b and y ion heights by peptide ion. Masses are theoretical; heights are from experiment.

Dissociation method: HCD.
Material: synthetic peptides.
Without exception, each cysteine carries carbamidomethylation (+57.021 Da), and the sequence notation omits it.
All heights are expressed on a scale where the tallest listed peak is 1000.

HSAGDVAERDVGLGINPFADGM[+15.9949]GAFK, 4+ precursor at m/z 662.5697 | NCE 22
[147.113, 32] y1
[225.098, 17] b2
[294.181, 32] y2
[406.684, 14] y8++
[422.240, 18] y4
[436.549, 9] b13+++
[455.557, 54] b14+++
[462.220, 8] b9++
[468.184, 15] b5
[480.218, 14] y9++
[493.251, 80] b15+++
[519.734, 25] b10++
[528.745, 768] y10++
[531.266, 102] b16+++
[563.617, 170] b17+++
[569.268, 81] b11++
[569.275, 81] y5
[585.766, 232] y11++
[597.779, 84] b12++
[612.639, 35] b18+++
[626.297, 88] y6
[636.318, 45] b19+++
[654.321, 337] b13++
[682.831, 776] b14++
[739.373, 485] b15++
[741.324, 158] y7
[796.395, 1000] b16++
[812.361, 309] y8
[918.455, 15] b18++
[959.429, 85] y9
[1056.482, 195] y10
[1170.525, 21] y11

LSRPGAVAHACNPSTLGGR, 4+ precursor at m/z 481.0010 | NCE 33
[175.119, 122] y1
[201.123, 27] b2
[201.627, 30] y4++
[232.140, 42] y2
[289.162, 775] y3
[357.224, 13] b3
[402.246, 1000] y4
[445.254, 77] b9++
[481.230, 217] y9++
[507.253, 15] b15+++
[560.788, 25] b11++
[563.955, 310] b17+++
[603.304, 20] y18+++
[617.809, 55] b12++
[666.336, 13] b13++
[681.404, 11] b7
[687.378, 22] y7
[752.441, 44] b8
[760.375, 30] b15++

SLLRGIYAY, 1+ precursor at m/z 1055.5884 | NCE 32
[201.123, 482] b2
[253.118, 120] y2
[314.207, 238] b3
[416.182, 102] y3
[470.309, 1000] b4
[527.330, 173] b5
[640.414, 228] b6
[742.388, 243] y6
[803.477, 318] b7
[855.472, 153] y7
[874.515, 593] b8
[968.556, 59] y8

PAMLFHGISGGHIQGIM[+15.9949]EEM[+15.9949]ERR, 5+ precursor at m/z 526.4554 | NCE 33
[166.114, 559] y2++
[169.097, 1000] b2
[175.119, 333] y1
[300.138, 503] b3
[304.153, 129] y4++
[331.220, 199] y2
[349.178, 528] b6++
[368.674, 272] y5++
[377.689, 593] b7++
[402.534, 507] b12+++
[413.222, 562] b4
[433.195, 71] y6++
[434.231, 109] b8++
[440.229, 74] b13+++
[475.227, 117] y11+++
[477.747, 73] b9++
[482.915, 157] b14+++
[501.922, 102] b15+++
[506.258, 118] b10++
[506.713, 46] y7++
[520.913, 166] y12+++
[534.768, 234] b11++
[539.921, 103] y13+++
[558.928, 77] y14+++
[587.938, 657] y15+++
[603.298, 622] b12++
[625.633, 98] y16+++
[644.640, 704] y17+++
[655.795, 651] y10++
[690.327, 533] y18+++
[697.349, 149] b6
[712.337, 417] y11++
[739.349, 143] y19+++
[752.380, 69] b15++
[754.370, 99] b7
[777.044, 87] y20+++
[808.922, 70] b16++
[837.888, 86] y14++
[881.404, 237] y15++
[882.440, 124] b17++
[966.457, 116] y17++
[1068.530, 234] b11

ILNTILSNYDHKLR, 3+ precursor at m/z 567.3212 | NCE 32
[175.119, 238] y1
[227.175, 663] b2
[277.182, 94] y4++
[288.203, 147] y2
[341.218, 141] b3
[416.227, 31] y6++
[416.298, 147] y3
[442.266, 181] b4
[473.249, 155] y7++
[516.765, 490] y8++
[553.357, 526] y4
[555.350, 35] b5
[573.307, 957] y9++
[629.849, 504] y10++
[668.384, 230] y5
[680.373, 417] y11++
[706.880, 29] b12++
[737.394, 1000] y12++
[793.936, 371] y13++
[831.447, 202] y6
[945.490, 358] y7
[1032.522, 977] y8
[1145.606, 842] y9
[1147.599, 57] b10
[1258.690, 139] y10

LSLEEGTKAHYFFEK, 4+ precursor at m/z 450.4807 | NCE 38
[147.113, 1000] y1
[201.123, 973] b2
[276.155, 438] y2
[423.224, 644] y3
[435.711, 150] y6++
[535.277, 100] y8++
[570.292, 446] y4
[614.311, 273] y10++
[615.312, 95] b11++
[678.833, 159] y11++
[733.356, 346] y5
[743.354, 208] y12++
[870.414, 358] y6
[941.452, 383] y7
[1069.547, 99] y8
[1227.616, 65] y10

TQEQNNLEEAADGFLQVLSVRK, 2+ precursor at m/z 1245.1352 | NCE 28
[230.114, 86] b2
[303.214, 200] y2
[487.215, 85] b4
[489.314, 431] y4
[601.258, 104] b5
[602.398, 277] y5
[701.467, 225] y6
[715.301, 89] b6
[828.385, 202] b7
[829.525, 296] y7
[942.609, 172] y8
[1002.031, 141] y18++
[1066.061, 198] y19++
[1086.470, 110] b9
[1089.678, 90] y9
[1130.582, 274] y20++
[1146.699, 1000] y10
[1157.507, 75] b10
[1261.726, 328] y11
[1332.763, 316] y12
[1343.571, 253] b12
[1403.801, 306] y13
[1532.843, 280] y14
[1661.886, 361] y15
[1774.970, 117] y16

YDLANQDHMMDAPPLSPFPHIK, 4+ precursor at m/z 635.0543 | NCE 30
[147.113, 204] y1
[260.197, 55] y2
[279.098, 387] b2
[369.719, 384] y6++
[392.182, 187] b3
[397.256, 70] y3
[413.235, 267] y7++
[494.309, 872] y4
[518.303, 69] y9++
[566.829, 357] y10++
[641.377, 175] y5
[667.761, 566] b11++
[703.279, 770] b12++
[738.430, 1000] y6
[751.806, 80] b13++
[825.462, 658] y7
[859.431, 78] y15++
[938.546, 198] y8
[1035.599, 348] y9
[1405.551, 168] b12

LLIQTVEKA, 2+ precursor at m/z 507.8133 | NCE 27
[218.150, 85] y2
[227.175, 617] b2
[338.187, 12] y6++
[340.259, 66] b3
[347.193, 72] y3
[394.729, 172] y7++
[446.261, 49] y4
[451.271, 30] y8++
[463.289, 11] b8++
[468.318, 24] b4
[547.309, 274] y5
[569.366, 18] b5
[668.434, 14] b6
[675.367, 374] y6
[788.451, 1000] y7
[797.477, 19] b7
[901.535, 200] y8

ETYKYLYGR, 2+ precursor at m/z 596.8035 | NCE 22
[175.119, 87] y1
[231.098, 109] b2
[232.140, 76] y2
[394.161, 51] b3
[395.204, 209] y3
[400.227, 95] y6++
[481.758, 470] y7++
[508.288, 389] y4
[522.256, 67] b4
[532.282, 377] y8++
[671.351, 1000] y5
[685.319, 123] b5
[798.403, 61] b6
[799.446, 310] y6
[962.509, 239] y7

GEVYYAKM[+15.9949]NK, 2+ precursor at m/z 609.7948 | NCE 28
[147.113, 124] y1
[187.071, 752] b2
[286.140, 807] b3
[385.697, 137] y6++
[408.191, 207] y3
[449.203, 256] b4
[467.229, 665] y7++
[516.763, 1000] y8++
[607.323, 387] y5
[770.387, 868] y6
[933.450, 675] y7
[1032.518, 215] y8

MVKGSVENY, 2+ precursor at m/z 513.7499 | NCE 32
[182.081, 1000] y1
[231.116, 244] b2
[252.136, 4] b5++
[296.124, 388] y2
[301.670, 20] b6++
[359.211, 69] b3
[366.191, 86] b7++
[416.233, 99] b4
[423.213, 27] b8++
[425.167, 21] y3
[503.265, 199] b5
[602.333, 379] b6
[731.376, 381] b7
[796.384, 340] y7
[845.419, 250] b8
[895.452, 117] y8